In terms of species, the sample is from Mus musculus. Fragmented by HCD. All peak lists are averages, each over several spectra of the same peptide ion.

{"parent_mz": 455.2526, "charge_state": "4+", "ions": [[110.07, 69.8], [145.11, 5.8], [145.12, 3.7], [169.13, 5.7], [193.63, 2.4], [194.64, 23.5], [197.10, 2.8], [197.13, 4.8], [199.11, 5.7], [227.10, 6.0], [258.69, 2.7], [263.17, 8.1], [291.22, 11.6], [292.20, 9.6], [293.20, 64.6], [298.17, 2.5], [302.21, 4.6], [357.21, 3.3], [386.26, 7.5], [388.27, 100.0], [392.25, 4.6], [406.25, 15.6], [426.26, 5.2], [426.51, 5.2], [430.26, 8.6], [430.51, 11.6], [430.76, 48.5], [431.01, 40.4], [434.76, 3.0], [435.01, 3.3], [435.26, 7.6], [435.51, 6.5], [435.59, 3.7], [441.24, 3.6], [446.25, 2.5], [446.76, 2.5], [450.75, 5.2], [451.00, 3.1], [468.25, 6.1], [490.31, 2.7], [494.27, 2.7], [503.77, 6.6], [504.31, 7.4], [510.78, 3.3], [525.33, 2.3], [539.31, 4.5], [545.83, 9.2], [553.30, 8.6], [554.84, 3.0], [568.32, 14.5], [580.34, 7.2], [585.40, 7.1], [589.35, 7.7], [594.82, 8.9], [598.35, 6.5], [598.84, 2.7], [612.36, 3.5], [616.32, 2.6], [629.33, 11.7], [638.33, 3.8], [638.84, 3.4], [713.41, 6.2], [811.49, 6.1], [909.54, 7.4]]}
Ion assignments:
mz,ion
291.22,y1
388.27,y2
194.64,y2++
525.33,y3
263.17,y3++
612.36,y4
713.41,y5
357.21,y5++
909.54,y7
568.32,y9++
258.69,b2++
503.77,b6++
553.30,b7++
298.17,y4-NH3++
446.76,y7-NH3++
510.78,y8-H2O++
585.40,b3-H3PO4
293.20,b3-H3PO4++
811.49,b5-H3PO4
406.25,b5-H3PO4++
504.31,b7-H3PO4++
554.84,b8-H3PO4++
594.82,b8-H2O++
598.35,b9-H3PO4++
638.33,b9-H2O++
430.76,precursor-H3PO4++++
450.75,precursor-H2O++++
451.00,precursor-NH3++++
169.13,internal PV-CO
197.13,internal PV
199.11,internal PE-CO
227.10,internal PE
110.07,immonium H
431.01,precursor-H3PO4++++ isotope
Leading candidate: [iTRAQ4plex]-VK[iTRAQ4plex]S[Phospho]PEPVTSHPK[iTRAQ4plex] [99%]
PTMs: an iTRAQ 4-plex tag on the N-terminus, an iTRAQ 4-plex tag on K2, phosphorylation on S3 and an iTRAQ 4-plex tag on K12
Formula: C70[13C]9H133N19[15N]3O24P
Bonds covered: 9 of 11
Species: Mus musculus
Stretches of unproven order: V1-K2, P4-E5